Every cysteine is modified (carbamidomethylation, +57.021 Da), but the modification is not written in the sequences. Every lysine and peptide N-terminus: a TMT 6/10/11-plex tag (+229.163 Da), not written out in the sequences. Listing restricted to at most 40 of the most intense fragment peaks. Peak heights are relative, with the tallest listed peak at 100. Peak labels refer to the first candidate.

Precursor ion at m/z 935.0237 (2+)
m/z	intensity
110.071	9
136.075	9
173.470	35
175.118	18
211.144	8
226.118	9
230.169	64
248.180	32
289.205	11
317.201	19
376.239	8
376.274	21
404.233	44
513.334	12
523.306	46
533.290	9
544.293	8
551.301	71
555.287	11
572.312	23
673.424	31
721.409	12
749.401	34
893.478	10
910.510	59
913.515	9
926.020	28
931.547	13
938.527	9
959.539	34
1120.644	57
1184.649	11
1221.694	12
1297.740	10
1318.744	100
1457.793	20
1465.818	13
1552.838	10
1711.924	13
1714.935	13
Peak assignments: 175.12 [y1], 572.31 [y5], 910.51 [y8], 1120.64 [y10], 1221.69 [y11], 1318.74 [y12], 1465.82 [y13], 1552.84 [y14], 317.20 [b1], 404.23 [b2], 551.30 [b3], 749.40 [b5], 959.54 [b7], 1184.65 [b9], 1297.74 [b10], 555.29 [y5-NH3], 893.48 [y8-NH3], 533.29 [b3-H2O], 289.21 [a1], 376.24 [a2], 523.31 [a3], 721.41 [a5], 931.55 [a7], 926.02 [precursor-H2O^2+], 211.14 [PL internal], 226.12 [PQ internal], 230.17 [whole tag]
First choice: SSFPTPLPQLPSNVR (0.99)
Mods: only the fixed ones
Calculated monoisotopic mass: 1868.0359 Da
Precursor mass error: -1.6 ppm
Matched intensity: 77%
Bonds covered: 9 of 14
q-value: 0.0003
From protein: mRNA export factor MEX67 (CTHT_0059630, G0SET4)
Organism: Chaetomium thermophilum
Order taken from the database: P6-L7, P8-Q9, P11-V14

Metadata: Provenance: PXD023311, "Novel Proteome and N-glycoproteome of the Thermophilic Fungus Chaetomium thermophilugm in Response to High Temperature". Sample organism: Thermochaetoides thermophila. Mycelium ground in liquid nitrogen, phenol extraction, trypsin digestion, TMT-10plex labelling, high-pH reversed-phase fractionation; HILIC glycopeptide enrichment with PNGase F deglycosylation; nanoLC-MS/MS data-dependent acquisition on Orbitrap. Sample details: strain: CGMCC 3.17990; material: mycelium; medium: CCM medium; time: 3 days growth; temperature: 30, 50 and 55 °C mixed in one TMT set; fraction: 13. Proteins were cut into peptides with trypsin. Mass spectrometer: Q Exactive Plus. Fragmentation method: HCD.